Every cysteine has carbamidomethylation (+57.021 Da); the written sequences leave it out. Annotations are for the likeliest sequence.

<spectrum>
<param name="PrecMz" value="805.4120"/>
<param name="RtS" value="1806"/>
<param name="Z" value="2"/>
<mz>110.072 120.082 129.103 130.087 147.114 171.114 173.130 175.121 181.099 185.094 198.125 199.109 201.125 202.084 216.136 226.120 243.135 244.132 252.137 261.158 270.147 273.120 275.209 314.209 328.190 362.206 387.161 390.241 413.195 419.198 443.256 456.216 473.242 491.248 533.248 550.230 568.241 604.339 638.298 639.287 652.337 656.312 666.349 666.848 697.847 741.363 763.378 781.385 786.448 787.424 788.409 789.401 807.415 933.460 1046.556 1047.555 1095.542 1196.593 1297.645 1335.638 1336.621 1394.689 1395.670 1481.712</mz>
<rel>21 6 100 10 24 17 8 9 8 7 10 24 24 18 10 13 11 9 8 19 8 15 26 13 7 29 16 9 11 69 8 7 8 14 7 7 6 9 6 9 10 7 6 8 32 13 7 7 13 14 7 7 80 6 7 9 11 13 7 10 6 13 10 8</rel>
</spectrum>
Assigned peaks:
y1 +K	147.114
y2 +K	275.209
y3 +D	390.241
y5 +FD	652.337
y6 +E	781.385
y9 +SNI	1095.542
y10 +T	1196.593
y11 +T	1297.645
y12 +P	1394.689
y12++	697.847
y13 +S	1481.712
y13++	741.363
b2 +KS	216.136
b12	1335.638
y1-H2O	129.103
y1-NH3	130.087
y6-H2O	763.378
b2-H2O	198.125
b2-NH3	199.109
imm F	120.082
Suggested sequence: KSPTTSNIEFDDKK
Probability: 0.99
Chemical formula: C69H112N18O26; Precursor mass error: +6.2 ppm; Explained intensity: 37%; Protein: Dolichyl-phosphate-mannose--protein mannosyltransferase 4 (PMT4, Q59X23); Position in protein: 16-29; Precursor neutral mass: 1608.809 Da; Residues the ladder does not order: S6-I8, F10-D11

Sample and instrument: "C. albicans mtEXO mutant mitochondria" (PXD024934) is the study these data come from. Sampled organism(s): Candida albicans. Digestion protease: trypsin. How were the spectra acquired? On LTQ Orbitrap Elite, using HCD.